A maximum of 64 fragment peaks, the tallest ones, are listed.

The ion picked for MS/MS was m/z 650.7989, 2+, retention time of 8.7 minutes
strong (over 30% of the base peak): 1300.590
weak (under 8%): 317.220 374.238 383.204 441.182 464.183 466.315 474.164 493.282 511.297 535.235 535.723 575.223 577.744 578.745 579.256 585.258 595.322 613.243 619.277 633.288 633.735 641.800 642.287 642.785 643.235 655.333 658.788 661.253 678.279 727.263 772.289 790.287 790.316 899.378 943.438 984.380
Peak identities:
317.22 y3 +LGK
374.24 y4 +G
511.30 y5 +H
943.44 y9
661.25 b5
790.29 b6 +E
464.18 b7²⁺ +H
984.38 b8 +G
577.74 b10²⁺ +LG
643.24 b5-H2O
772.29 b6-H2O
641.80 prec-H2O²⁺
642.29 prec-NH3²⁺
1300.59 prec
Best match: (cam)-YHDTSEHGLGK (confidence 40%); alternatively YH(cam)DTSEHGLGK (confidence 35%)
Neutral mass: 1299.583 Da

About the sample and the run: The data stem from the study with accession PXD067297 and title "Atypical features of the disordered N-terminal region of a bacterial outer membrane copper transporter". The sample derives from Caulobacter vibrioides NA1000. Experimental condition: strain: NA1000; medium: PYE. Proteolysis was carried out with trypsin. Which instrument? timsTOF Pro.